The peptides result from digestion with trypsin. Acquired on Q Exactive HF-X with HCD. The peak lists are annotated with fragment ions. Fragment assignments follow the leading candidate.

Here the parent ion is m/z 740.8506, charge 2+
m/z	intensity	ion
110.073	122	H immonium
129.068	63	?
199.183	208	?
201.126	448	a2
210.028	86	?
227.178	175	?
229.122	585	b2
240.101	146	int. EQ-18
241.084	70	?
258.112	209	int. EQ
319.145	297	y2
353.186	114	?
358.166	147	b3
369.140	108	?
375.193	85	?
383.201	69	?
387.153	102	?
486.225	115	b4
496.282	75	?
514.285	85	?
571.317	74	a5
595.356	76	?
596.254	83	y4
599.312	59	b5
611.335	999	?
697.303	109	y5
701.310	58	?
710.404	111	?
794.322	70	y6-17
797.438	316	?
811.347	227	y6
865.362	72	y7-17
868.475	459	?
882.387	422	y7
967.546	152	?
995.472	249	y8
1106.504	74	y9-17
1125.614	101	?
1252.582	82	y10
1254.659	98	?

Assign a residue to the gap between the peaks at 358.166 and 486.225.
They sit 128.059 apart, and that matches glutamine (Q) (residue mass 128.059).

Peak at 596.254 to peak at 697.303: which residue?
The two peaks differ by 101.049; this matches threonine (T), residue mass 101.048.

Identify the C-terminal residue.
That is tyrosine (Y).

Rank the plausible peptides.
VEEQLANTNYHY
Match confidence: high
Probable co-eluting peptide: ILEGTVASVPPQGGR [z=2] - b2 227.178, y6 611.335, y7 710.404, y8 797.438, y9 868.475, y10 967.546, y12 1125.614, y13 1254.659